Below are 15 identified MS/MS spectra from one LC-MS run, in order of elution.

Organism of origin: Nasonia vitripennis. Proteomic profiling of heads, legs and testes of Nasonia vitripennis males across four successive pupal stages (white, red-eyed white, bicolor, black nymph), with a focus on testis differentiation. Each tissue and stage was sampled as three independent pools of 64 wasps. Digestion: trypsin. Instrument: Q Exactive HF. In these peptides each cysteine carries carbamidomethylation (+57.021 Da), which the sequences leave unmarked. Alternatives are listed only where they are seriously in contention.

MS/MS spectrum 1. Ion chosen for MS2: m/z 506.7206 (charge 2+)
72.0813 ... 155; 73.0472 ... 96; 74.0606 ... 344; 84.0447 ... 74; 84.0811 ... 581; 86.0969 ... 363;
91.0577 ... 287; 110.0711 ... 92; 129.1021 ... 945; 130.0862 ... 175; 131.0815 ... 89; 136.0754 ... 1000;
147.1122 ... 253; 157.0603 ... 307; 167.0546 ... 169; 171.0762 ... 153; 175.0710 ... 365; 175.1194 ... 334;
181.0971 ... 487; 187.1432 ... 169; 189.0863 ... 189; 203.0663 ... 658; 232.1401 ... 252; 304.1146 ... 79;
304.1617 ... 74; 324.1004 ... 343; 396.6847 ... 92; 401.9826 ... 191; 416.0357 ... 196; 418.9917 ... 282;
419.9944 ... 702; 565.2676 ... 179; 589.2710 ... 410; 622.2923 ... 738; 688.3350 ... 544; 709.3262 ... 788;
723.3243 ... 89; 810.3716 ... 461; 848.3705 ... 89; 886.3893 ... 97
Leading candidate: SDTSGNFER
Posterior probability: 99%
Other contenders: none
Mods: none; Elemental formula: C40H61N13O18; Precursor mass error: +0.9 ppm; Intensity explained: 32%; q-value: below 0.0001; Observed mass: 1011.427 Da
Annotation:
74.0606: immonium T
84.0447: immonium E-H2O
175.0710: a(2)
175.1194: y(1)
203.0663: b(2)
304.1146: b(3)
304.1617: y(2)
396.6847: y(7)-H2O++
565.2676: y(4)
622.2923: y(5)
709.3262: y(6)
810.3716: y(7)

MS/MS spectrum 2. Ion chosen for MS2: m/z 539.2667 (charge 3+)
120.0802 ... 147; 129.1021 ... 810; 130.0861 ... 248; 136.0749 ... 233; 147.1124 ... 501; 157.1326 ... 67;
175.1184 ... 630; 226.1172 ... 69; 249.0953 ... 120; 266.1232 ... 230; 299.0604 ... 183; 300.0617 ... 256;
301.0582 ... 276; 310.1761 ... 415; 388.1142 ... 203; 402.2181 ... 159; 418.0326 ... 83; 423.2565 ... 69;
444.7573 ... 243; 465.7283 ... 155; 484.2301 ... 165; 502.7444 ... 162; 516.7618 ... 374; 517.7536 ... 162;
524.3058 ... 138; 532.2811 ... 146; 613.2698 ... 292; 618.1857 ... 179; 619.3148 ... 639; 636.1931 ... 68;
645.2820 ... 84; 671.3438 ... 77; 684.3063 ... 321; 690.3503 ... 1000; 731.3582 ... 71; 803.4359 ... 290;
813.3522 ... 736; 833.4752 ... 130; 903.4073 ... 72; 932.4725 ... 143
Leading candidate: HQAFEAEIASNKDR
Posterior probability: 99%
Other contenders: none
Mods: none; Elemental formula: C68H106N22O24; Precursor mass error: +2.0 ppm; Intensity explained: 49%; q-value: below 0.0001; Observed mass: 1614.778 Da
Annotation:
120.0802: immonium F
175.1184: y(1)
249.0953: b(2)-NH3
266.1232: b(2)
402.2181: y(7)++
484.2301: b(4)
532.2811: y(4)
613.2698: b(5)
619.3148: y(5)
684.3063: b(6)
690.3503: y(6)
731.3582: y(13)-NH3++
803.4359: y(7)
813.3522: b(7)
932.4725: y(8)

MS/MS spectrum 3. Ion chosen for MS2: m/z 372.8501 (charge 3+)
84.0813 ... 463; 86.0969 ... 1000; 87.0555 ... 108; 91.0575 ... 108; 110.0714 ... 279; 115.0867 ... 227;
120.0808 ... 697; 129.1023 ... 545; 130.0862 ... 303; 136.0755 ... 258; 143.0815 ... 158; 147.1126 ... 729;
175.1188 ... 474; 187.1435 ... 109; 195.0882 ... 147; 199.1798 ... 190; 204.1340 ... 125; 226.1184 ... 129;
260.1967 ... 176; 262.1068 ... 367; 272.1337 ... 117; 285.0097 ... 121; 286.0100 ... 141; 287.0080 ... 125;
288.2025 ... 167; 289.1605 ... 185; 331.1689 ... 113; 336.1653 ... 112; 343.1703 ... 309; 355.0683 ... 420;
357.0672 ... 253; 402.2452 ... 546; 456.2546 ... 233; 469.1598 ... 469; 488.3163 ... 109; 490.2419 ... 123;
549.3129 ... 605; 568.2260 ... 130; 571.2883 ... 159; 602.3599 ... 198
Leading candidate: HGCNVFINR
Posterior probability: 99%
Other contenders: none
Mods: only the fixed ones; Elemental formula: C47H73N17O13S; Precursor mass error: -0.9 ppm; Intensity explained: 43%; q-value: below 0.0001; Observed mass: 1115.528 Da
Annotation:
86.0969: immonium L/I
87.0555: immonium N
110.0714: immonium H
120.0808: immonium F
175.1188: y(1)
195.0882: b(2)
272.1337: y(2)-NH3
289.1605: y(2)
402.2452: y(3)
469.1598: b(4)
490.2419: y(8)++
549.3129: y(4)
568.2260: b(5)

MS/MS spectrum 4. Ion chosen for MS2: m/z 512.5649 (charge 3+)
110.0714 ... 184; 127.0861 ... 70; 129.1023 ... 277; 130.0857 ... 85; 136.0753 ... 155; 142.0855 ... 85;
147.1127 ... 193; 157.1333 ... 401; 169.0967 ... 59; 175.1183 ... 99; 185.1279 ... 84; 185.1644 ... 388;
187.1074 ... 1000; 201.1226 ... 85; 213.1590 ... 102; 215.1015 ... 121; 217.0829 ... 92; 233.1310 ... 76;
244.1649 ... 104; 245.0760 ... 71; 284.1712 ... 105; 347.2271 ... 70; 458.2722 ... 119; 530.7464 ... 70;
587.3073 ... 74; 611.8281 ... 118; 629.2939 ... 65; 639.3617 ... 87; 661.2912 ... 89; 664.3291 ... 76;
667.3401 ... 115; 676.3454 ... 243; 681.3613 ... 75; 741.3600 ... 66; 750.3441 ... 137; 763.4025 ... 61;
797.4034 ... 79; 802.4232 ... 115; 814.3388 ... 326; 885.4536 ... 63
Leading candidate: DVDEQM[+15.9949]YNIQHK
Posterior probability: 90%
Other contenders: none
Mods: oxidation on M6; Elemental formula: C64H98N18O24S; Precursor mass error: +0.4 ppm; Intensity explained: 44%; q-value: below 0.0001; Observed mass: 1534.673 Da
Annotation:
110.0714: immonium H
129.1023: y(1)-H2O
130.0857: y(1)-NH3
136.0753: immonium Y
147.1127: y(1)
187.1074: a(2)
215.1015: b(2)
284.1712: y(2)
530.7464: y(8)-NH3++
629.2939: y(10)-CH4SO++
639.3617: y(5)
661.2912: y(10)++
802.4232: y(6)
885.4536: y(7)-CH4SO

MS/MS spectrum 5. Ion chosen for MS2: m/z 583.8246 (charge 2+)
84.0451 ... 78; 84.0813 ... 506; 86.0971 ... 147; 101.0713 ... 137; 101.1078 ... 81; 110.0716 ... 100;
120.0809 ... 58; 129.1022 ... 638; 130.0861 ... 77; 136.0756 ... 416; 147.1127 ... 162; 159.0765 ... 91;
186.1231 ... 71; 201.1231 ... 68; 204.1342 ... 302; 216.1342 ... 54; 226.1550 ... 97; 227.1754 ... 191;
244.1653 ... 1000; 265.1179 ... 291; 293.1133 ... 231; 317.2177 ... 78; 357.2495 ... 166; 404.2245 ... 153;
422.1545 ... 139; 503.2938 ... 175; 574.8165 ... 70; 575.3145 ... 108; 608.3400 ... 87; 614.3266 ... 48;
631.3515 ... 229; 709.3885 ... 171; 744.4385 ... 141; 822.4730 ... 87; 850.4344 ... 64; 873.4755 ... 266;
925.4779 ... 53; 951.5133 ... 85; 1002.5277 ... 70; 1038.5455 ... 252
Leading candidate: KSELTGSFLGK
Posterior probability: 99%
Other contenders: none
Mods: none; Elemental formula: C52H87N13O17; Precursor mass error: +0.3 ppm; Intensity explained: 45%; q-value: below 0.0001; Observed mass: 1165.635 Da
Annotation:
84.0451: immonium E-H2O
84.0813: immonium K-NH3
86.0971: immonium L/I
101.1078: a(1)
120.0809: immonium F
129.1022: y(1)-H2O
130.0861: y(1)-NH3
147.1127: y(1)
186.1231: y(2)-H2O
204.1342: y(2)
216.1342: b(2)
317.2177: y(3)
574.8165: precursor-H2O++
575.3145: precursor-NH3++
608.3400: y(6)
709.3885: y(7)
822.4730: y(8)
850.4344: b(8)
951.5133: y(9)
1002.5277: b(10)-H2O
1038.5455: y(10)

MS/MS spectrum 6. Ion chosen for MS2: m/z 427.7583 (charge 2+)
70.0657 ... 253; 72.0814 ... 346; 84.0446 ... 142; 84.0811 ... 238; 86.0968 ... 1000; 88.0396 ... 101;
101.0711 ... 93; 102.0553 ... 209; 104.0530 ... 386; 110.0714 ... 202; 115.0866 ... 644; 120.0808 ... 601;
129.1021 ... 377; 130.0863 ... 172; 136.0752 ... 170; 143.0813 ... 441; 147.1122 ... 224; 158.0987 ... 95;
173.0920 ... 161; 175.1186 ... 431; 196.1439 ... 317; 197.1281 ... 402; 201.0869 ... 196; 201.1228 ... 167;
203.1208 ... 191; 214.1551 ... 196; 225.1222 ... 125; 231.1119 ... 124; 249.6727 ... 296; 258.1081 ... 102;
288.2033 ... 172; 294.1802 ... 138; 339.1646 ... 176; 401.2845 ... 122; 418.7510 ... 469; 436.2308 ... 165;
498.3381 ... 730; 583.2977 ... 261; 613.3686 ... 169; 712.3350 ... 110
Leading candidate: QIDPIIR
Posterior probability: 98%
Other contenders: none
Mods: none; Elemental formula: C38H67N11O11; Precursor mass error: -0.1 ppm; Intensity explained: 41%; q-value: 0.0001; Observed mass: 853.502 Da
Annotation:
70.0657: immonium P
84.0446: immonium Q-NH3
86.0968: immonium L/I
88.0396: immonium D
101.0711: a(1)
175.1186: y(1)
214.1551: a(2)
225.1222: b(2)-NH3
249.6727: y(4)++
288.2033: y(2)
339.1646: b(3)-H2O
401.2845: y(3)
418.7510: precursor-H2O++
498.3381: y(4)
613.3686: y(5)

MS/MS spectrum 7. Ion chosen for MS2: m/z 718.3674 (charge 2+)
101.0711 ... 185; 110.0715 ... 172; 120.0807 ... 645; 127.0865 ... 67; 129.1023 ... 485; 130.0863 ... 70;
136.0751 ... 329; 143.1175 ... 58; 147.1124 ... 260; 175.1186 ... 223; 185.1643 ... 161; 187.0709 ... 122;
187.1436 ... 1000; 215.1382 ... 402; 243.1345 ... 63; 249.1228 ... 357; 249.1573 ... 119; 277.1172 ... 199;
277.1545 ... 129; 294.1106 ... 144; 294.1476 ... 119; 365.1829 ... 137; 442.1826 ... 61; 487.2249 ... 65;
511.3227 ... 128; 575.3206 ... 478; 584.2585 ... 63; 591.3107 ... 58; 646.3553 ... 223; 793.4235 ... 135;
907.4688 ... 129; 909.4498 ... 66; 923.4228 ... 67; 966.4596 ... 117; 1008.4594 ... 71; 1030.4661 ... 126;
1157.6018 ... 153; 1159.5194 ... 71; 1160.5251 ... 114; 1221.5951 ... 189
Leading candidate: TIGEQNFAPLAM[+15.9949]K
Posterior probability: 99%
Other contenders: none
Mods: oxidation on M12; Elemental formula: C63H102N16O20S; Precursor mass error: +1.8 ppm; Intensity explained: 63%; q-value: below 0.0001; Observed mass: 1434.720 Da
Annotation:
101.0711: immonium Q
120.0807: immonium F
129.1023: y(1)-H2O
130.0863: y(1)-NH3
147.1124: y(1)
187.0709: internal-GE
187.1436: a(2)
215.1382: b(2)
277.1172: y(2)-NH3
294.1476: y(2)
365.1829: y(3)
511.3227: y(5)-CH4SO
575.3206: y(5)
646.3553: y(6)
793.4235: y(7)
907.4688: y(8)
1221.5951: y(11)

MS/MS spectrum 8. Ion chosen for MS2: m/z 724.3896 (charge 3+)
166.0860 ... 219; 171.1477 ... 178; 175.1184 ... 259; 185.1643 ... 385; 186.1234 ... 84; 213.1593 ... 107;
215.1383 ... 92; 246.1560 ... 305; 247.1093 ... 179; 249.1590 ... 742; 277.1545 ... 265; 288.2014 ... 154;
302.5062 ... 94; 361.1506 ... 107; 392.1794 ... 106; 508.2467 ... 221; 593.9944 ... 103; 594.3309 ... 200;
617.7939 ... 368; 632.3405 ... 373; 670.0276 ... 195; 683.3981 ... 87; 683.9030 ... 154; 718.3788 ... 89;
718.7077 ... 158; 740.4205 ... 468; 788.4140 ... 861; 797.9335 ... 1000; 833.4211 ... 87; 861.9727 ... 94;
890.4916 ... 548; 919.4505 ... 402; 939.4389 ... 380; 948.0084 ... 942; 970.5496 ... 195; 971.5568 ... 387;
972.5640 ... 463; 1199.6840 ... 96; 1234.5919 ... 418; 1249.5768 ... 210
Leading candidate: YLDGKDNGIAVLGLNRPEAR
Posterior probability: 90%
Other contenders: none
Mods: none; Elemental formula: C94H155N29O30; Precursor mass error: -1.1 ppm; Intensity explained: 54%; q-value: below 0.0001; Observed mass: 2170.147 Da
Annotation:
175.1184: y(1)
185.1643: internal-VL-CO
186.1234: internal-GK
213.1593: internal-VL
246.1560: y(2)
249.1590: a(2)
277.1545: b(2)
392.1794: b(3)
593.9944: y(17)+++
594.3309: y(17)+++ M+1
632.3405: y(18)+++
683.3981: y(13)++
718.3788: precursor-H2O+++
718.7077: precursor-NH3+++
740.4205: y(14)++
797.9335: y(15)++
861.9727: y(16)++
890.4916: y(17)++
948.0084: y(18)++

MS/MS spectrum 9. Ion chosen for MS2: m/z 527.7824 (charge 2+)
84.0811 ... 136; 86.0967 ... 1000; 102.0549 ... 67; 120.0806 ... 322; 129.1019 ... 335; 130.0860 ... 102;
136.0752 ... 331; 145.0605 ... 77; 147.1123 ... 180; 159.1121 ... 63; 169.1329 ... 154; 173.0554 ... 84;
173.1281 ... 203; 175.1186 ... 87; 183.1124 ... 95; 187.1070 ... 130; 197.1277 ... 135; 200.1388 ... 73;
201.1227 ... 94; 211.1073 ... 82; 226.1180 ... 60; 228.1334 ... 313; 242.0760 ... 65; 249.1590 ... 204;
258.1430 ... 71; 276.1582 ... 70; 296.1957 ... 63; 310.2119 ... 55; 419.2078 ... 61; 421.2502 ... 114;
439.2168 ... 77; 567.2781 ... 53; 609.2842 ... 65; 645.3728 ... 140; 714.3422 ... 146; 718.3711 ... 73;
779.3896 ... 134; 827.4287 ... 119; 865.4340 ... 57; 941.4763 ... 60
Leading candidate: LNIFQYEK
Posterior probability: 99%
Other contenders: none
Mods: none; Elemental formula: C50H75N11O14; Precursor mass error: +0.7 ppm; Intensity explained: 62%; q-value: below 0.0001; Observed mass: 1053.550 Da
Annotation:
84.0811: immonium K-NH3
86.0967: immonium L/I
102.0549: immonium E
120.0806: immonium F
129.1019: y(1)-H2O
130.0860: y(1)-NH3
136.0752: immonium Y
147.1123: y(1)
200.1388: a(2)
211.1073: b(2)-NH3
228.1334: b(2)
258.1430: y(2)-H2O
276.1582: y(2)
439.2168: y(3)
567.2781: y(4)
714.3422: y(5)
827.4287: y(6)
941.4763: y(7)

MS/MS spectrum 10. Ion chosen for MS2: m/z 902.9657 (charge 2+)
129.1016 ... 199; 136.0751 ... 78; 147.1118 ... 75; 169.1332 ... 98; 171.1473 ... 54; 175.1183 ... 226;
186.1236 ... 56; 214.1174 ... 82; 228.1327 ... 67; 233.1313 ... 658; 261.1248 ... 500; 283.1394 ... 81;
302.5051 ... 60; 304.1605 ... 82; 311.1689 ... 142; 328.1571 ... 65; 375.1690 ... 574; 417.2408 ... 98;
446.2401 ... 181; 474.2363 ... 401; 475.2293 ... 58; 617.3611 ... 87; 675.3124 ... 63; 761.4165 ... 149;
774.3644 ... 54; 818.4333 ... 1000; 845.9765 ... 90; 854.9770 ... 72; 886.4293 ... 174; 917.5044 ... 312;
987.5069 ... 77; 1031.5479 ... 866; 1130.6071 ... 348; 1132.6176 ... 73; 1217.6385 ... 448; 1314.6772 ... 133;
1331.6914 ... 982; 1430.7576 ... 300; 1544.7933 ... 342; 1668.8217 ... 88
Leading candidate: M[+15.9949]INVNSVNVGGSSLLER
Posterior probability: 99%
Other contenders: none
Mods: oxidation on M1; Elemental formula: C74H129N23O27S; Precursor mass error: +1.1 ppm; Intensity explained: 85%; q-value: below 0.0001; Observed mass: 1803.917 Da
Annotation:
175.1183: y(1)
186.1236: internal-NV-CO
214.1174: internal-NV
228.1327: internal-IN
233.1313: a(2)
261.1248: b(2)
304.1605: y(2)
311.1689: b(3)-CH4SO
375.1690: b(3)
417.2408: y(3)
446.2401: a(4)
474.2363: b(4)
617.3611: y(5)
675.3124: b(6)
761.4165: y(7)
818.4333: y(8)
917.5044: y(9)
1031.5479: y(10)
1130.6071: y(11)
1217.6385: y(12)
1314.6772: y(13)-NH3
1331.6914: y(13)
1430.7576: y(14)
1544.7933: y(15)

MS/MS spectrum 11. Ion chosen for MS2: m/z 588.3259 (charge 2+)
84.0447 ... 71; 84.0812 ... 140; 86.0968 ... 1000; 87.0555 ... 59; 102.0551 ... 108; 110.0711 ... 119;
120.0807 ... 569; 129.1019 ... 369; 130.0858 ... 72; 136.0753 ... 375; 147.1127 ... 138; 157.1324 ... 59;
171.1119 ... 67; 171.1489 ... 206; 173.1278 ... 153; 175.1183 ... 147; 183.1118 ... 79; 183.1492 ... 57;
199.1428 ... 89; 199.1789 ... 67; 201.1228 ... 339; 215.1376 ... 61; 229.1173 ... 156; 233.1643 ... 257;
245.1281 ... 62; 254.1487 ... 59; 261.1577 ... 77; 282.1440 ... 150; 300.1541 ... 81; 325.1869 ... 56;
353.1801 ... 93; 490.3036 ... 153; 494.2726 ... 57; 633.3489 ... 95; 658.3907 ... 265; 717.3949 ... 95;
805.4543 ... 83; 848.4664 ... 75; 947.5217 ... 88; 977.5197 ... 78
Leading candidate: EVAAFPAPFVK
Posterior probability: 99%
Other contenders: none
Mods: none; Elemental formula: C58H86N12O14; Precursor mass error: -1.2 ppm; Intensity explained: 45%; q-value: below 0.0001; Observed mass: 1174.637 Da
Annotation:
84.0447: immonium E-H2O
84.0812: immonium K-NH3
102.0551: a(1)
120.0807: immonium F
129.1019: y(1)-H2O
130.0858: y(1)-NH3
147.1127: y(1)
201.1228: a(2)
229.1173: b(2)
282.1440: b(3)-H2O
300.1541: b(3)
353.1801: b(4)-H2O
490.3036: y(4)
658.3907: y(6)
805.4543: y(7)
947.5217: y(9)

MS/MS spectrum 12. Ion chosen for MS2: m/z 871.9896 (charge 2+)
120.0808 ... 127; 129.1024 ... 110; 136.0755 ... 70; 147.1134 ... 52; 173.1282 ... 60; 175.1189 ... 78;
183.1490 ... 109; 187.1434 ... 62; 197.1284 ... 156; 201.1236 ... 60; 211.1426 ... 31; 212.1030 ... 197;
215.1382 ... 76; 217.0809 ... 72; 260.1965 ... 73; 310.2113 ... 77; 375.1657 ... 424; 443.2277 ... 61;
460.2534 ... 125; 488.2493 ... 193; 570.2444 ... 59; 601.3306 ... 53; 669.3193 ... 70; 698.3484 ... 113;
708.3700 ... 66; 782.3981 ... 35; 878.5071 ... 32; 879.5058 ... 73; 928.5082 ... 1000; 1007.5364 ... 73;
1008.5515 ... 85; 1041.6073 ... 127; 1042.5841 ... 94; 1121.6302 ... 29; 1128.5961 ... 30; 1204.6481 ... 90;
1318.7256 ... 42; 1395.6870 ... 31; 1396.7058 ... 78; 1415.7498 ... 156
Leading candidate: ITLPNYIPTQQDVLK
Posterior probability: 99%
Other contenders: none
Mods: none; Elemental formula: C80H131N19O24; Precursor mass error: +1.8 ppm; Intensity explained: 70%; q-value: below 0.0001; Observed mass: 1741.965 Da
Annotation:
129.1024: y(1)-H2O
136.0755: immonium Y
147.1134: y(1)
183.1490: internal-LP-CO
187.1434: a(2)
197.1284: b(2)-H2O
211.1426: internal-LP
212.1030: internal-PN
215.1382: b(2)
260.1965: y(2)
310.2113: b(3)-H2O
375.1657: internal-PNY
488.2493: internal-LPNY
669.3193: internal-PTQQDV
708.3700: y(12)++
928.5082: y(8)
1041.6073: y(9)
1204.6481: y(10)
1318.7256: y(11)
1415.7498: y(12)

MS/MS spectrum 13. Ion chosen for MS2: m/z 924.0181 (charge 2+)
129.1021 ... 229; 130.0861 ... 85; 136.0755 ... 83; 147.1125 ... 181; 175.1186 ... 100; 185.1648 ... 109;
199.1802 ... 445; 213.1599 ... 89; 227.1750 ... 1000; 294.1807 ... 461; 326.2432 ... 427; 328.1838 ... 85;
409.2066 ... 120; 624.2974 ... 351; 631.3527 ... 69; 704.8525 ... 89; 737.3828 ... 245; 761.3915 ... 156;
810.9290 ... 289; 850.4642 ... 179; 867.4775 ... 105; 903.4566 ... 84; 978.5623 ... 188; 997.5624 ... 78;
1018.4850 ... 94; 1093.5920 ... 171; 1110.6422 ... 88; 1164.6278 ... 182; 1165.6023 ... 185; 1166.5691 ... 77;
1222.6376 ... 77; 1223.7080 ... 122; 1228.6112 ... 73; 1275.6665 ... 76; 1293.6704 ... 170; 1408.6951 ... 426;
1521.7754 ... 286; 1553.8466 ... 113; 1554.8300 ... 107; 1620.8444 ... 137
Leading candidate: ILVLDEADKLLSQDFK
Posterior probability: 90%
Other contenders: none
Mods: none; Elemental formula: C84H139N19O27; Precursor mass error: +7.0 ppm; Intensity explained: 86%; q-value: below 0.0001; Observed mass: 1846.022 Da
Annotation:
129.1021: y(1)-H2O
130.0861: y(1)-NH3
147.1125: y(1)
185.1648: internal-LV-CO
199.1802: a(2)
213.1599: internal-LV
227.1750: b(2)
294.1807: y(2)
326.2432: b(3)
328.1838: internal-VLD
409.2066: y(3)
624.2974: y(5)
704.8525: y(12)++
737.3828: y(6)
761.3915: y(13)++
810.9290: y(14)++
850.4642: y(7)
867.4775: y(15)++
978.5623: y(8)
997.5624: b(9)
1093.5920: y(9)
1110.6422: b(10)
1164.6278: y(10)
1275.6665: y(11)-H2O
1293.6704: y(11)
1408.6951: y(12)
1521.7754: y(13)
1553.8466: b(14)
1620.8444: y(14)

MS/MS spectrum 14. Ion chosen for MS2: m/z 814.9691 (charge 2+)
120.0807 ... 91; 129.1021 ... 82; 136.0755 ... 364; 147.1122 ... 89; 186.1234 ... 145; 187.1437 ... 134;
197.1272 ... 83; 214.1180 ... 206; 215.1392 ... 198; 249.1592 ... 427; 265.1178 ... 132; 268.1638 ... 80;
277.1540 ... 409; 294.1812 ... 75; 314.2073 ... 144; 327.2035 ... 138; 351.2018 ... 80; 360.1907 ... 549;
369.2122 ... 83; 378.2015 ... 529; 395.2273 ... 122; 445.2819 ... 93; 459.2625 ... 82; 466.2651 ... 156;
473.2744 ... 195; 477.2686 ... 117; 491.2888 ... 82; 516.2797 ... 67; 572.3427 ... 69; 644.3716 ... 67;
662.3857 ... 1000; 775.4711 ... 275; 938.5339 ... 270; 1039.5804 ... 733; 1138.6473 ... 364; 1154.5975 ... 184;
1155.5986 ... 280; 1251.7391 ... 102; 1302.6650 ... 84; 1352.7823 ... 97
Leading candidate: LYTLVTYIPVATFK
Posterior probability: 99%
Other contenders: none
Mods: none; Elemental formula: C81H125N15O20; Precursor mass error: +0.7 ppm; Intensity explained: 85%; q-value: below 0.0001; Observed mass: 1627.924 Da
Annotation:
120.0807: immonium F
129.1021: y(1)-H2O
136.0755: immonium Y
147.1122: y(1)
187.1437: internal-TL-CO
197.1272: internal-PV
215.1392: internal-TL
249.1592: a(2)
265.1178: internal-YT
268.1638: internal-PVA
277.1540: b(2)
294.1812: y(2)
314.2073: internal-TLV
360.1907: b(3)-H2O
369.2122: internal-PVAT
378.2015: b(3)
395.2273: y(3)
466.2651: y(4)
473.2744: b(4)-H2O
477.2686: internal-YTLV
491.2888: b(4)
516.2797: internal-PVATF
572.3427: b(5)-H2O
644.3716: y(6)-H2O
662.3857: y(6)
775.4711: y(7)
938.5339: y(8)
1039.5804: y(9)
1138.6473: y(10)
1251.7391: y(11)
1352.7823: y(12)

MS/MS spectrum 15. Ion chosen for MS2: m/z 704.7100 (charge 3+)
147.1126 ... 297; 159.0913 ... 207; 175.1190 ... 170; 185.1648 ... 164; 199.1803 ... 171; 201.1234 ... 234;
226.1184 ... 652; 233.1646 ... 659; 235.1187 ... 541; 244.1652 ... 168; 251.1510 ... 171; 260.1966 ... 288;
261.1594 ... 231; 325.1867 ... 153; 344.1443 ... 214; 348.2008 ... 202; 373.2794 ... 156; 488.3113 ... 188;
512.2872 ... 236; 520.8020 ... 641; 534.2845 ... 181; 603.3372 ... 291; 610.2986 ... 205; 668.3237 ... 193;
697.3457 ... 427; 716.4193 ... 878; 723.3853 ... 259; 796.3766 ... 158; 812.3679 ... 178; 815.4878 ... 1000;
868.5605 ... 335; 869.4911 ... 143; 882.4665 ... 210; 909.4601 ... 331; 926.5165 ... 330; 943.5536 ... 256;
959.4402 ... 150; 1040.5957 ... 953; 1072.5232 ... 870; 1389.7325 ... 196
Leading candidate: LFDPHLWYPQVLDDILK
Posterior probability: 99%
Other contenders: none
Mods: none; Elemental formula: C103H150N22O26; Precursor mass error: -0.5 ppm; Intensity explained: 84%; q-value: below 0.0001; Observed mass: 2111.108 Da
Annotation:
147.1126: y(1)
159.0913: immonium W
226.1184: internal-PQ
233.1646: a(2)
235.1187: internal-PH
251.1510: internal-HL
260.1966: y(2)
261.1594: b(2)
325.1867: internal-PQV
344.1443: internal-LDD
348.2008: internal-PHL
373.2794: y(3)
488.3113: y(4)
512.2872: y(9)-NH3++
520.8020: y(9)++
534.2845: internal-PHLW
603.3372: y(5)
610.2986: b(5)
668.3237: internal-PQVLDD
697.3457: internal-PHLWY
716.4193: y(6)
723.3853: b(6)
815.4878: y(7)
909.4601: b(7)
926.5165: y(8)-NH3
943.5536: y(8)
1040.5957: y(9)
1072.5232: b(8)
1389.7325: y(11)